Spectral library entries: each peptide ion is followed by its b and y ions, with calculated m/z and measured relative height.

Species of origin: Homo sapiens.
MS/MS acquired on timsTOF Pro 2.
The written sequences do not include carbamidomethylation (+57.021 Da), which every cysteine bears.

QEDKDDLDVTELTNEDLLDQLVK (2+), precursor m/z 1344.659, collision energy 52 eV
487.324	73 <y4>
602.351	100 <y5>
616.257	27 <b5>
715.435	22 <y6>
828.519	44 <y7>
959.395	56 <b8>
1630.853	22 <y14>

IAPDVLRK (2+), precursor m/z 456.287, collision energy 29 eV
416.298	33 <y3>
515.366	82 <y4>
630.393	100 <y5>
727.446	88 <y6>
798.483	55 <y7>

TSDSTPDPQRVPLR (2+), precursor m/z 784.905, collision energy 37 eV
492.194	53 <b5>
704.273	100 <b7>
865.537	46 <y7>
1184.554	31 <b11>
1394.691	33 <b13>

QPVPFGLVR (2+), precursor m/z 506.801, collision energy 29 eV
325.187	9 <b3>
444.293	83 <y4>
591.361	55 <y5>
688.414	100 <y6>
787.482	44 <y7>
884.535	40 <y8>

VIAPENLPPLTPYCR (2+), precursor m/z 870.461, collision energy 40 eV
213.160	10 <b2>
284.197	3 <b3>
335.150	6 <y2>
381.250	6 <b4>
510.292	2 <b5>
595.266	46 <y4>
624.335	5 <b6>
696.313	12 <y5>
737.419	15 <b7>
834.472	3 <b8>
906.450	19 <y7>
1003.503	100 <y8>
1116.587	9 <y9>
1145.656	6 <b11>
1359.673	14 <y11>
1456.725	3 <y12>
1527.762	2 <y13>

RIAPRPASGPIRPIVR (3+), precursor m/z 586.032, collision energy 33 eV
341.230	30 <b3>
425.256	77 <b8^2>
438.282	51 <b4>
453.767	27 <b9^2>
484.324	27 <y4>
502.293	74 <b10^2>
533.330	65 <y10^2>
558.835	29 <b11^2>
581.856	52 <y11^2>
594.383	17 <b5>
636.886	16 <b12^2>
708.433	14 <y13^2>
741.954	45 <b14^2>
743.952	35 <y14^2>
762.473	52 <b7>
800.494	100 <y15^2>
1162.705	38 <y11>

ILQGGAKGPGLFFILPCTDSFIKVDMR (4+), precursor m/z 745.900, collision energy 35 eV
227.175	27 <b2>
306.159	49 <y2>
355.234	37 <b3>
412.255	19 <b4>
496.798	54 <b11^2>
498.271	32 <y8^2>
520.255	49 <y4>
570.332	41 <b12^2>
606.308	23 <y10^2>
643.866	20 <b13^2>
648.350	58 <y5>
686.323	44 <y11^2>
700.408	72 <b14^2>
725.430	37 <b8>
734.850	100 <y12^2>
761.434	31 <y6>
791.392	46 <y13^2>
847.934	42 <y14^2>
885.492	44 <b17^2>
908.502	11 <y7>
992.589	40 <b11>
995.534	18 <y8>
1110.561	44 <y9>
1128.581	9 <y19^2>
1139.657	26 <b12>
1211.609	32 <y10>
1286.726	29 <b13>
1371.640	10 <y11>
1399.810	11 <b14>
1468.692	11 <y12>

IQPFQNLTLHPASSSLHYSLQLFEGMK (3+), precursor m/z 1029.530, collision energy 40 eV
242.150	53 <b2>
486.271	68 <b4>
614.330	37 <b5>
724.370	55 <y6>
728.373	53 <b6>
841.457	35 <b7>
936.492	52 <b17^2>
947.972	19 <y17^2>
1016.501	68 <y18^2>
1052.544	100 <y9>
1073.043	34 <y19^2>
1123.567	44 <y20^2>
1180.109	50 <y21^2>
1192.647	34 <b10>
1238.653	66 <b22^2>
1312.187	61 <b23^2>
1374.694	16 <y24^2>
1376.708	39 <b24^2>
1423.221	71 <y25^2>

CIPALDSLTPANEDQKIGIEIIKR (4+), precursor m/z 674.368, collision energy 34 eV
274.122	54 <b2>
303.214	38 <y2>
416.298	64 <y3>
442.212	41 <b4>
599.388	79 <y10^2>
828.530	13 <y7>
862.489	63 <y15^2>
870.439	28 <b8>
913.013	16 <y16^2>
941.614	66 <y8>
969.555	29 <y17^2>
1013.071	100 <y18^2>
1070.584	57 <y19^2>
1127.126	26 <y20^2>

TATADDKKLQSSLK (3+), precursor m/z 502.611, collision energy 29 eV
345.177	23 <b4>
347.229	100 <y3>
416.214	17 <b8^2>
434.261	40 <y4>
466.300	51 <y8^2>
523.814	40 <y9^2>
562.320	40 <y5>
581.327	30 <y10^2>
616.846	7 <y11^2>
667.370	83 <y12^2>
675.404	35 <y6>
702.888	75 <y13^2>
803.499	50 <y7>
931.594	7 <y8>
1046.620	17 <y9>
1161.647	7 <y10>
1232.684	30 <y11>

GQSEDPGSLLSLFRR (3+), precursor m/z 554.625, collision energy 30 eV
496.306	33 <y8^2>
524.817	24 <y9^2>
573.343	100 <y10^2>
591.373	12 <y4>
695.378	21 <y12^2>
738.894	52 <y13^2>
791.489	15 <y6>
904.573	6 <y7>